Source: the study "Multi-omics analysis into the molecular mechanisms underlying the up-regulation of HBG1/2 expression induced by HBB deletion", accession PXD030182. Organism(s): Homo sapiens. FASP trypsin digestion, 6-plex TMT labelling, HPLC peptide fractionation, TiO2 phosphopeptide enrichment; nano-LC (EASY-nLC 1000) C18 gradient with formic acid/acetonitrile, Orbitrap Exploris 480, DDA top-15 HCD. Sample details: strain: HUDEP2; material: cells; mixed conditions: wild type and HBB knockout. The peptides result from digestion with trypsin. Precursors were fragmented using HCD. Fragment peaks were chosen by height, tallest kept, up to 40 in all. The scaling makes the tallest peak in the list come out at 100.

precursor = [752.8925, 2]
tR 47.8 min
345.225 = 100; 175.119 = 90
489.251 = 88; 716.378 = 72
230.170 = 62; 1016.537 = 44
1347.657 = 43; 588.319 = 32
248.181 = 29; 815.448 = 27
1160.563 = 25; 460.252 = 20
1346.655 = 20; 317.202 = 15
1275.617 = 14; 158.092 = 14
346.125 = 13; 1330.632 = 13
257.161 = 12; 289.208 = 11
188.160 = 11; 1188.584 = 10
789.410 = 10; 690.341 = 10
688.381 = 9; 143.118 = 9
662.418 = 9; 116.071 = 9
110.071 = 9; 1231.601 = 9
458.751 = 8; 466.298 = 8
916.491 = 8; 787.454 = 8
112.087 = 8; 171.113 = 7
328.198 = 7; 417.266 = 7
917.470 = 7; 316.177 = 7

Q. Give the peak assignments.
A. y1 (175.119); y3 (345.225); y4 (460.252); y6 (690.341); y7 (789.410); y8 (917.470); y9 (1016.537); y11 (1188.584); b1 (317.202); b3 (489.251); b4 (588.319); b5 (716.378); b6 (815.448); b7 (916.491); b9 (1160.563); b10 (1231.601); y1-NH3 (158.092); y2-NH3 (257.161); y3-NH3 (328.198); a1 (289.208); a5 (688.381); a6 (787.454); int. AV-CO (143.118); int. AV (171.113); int. TED (346.125); R-NH3 immonium (112.087); tag ion (230.170)

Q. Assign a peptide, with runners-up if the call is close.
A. [TMT6plex]-SGDVQVTEDAVR (confident)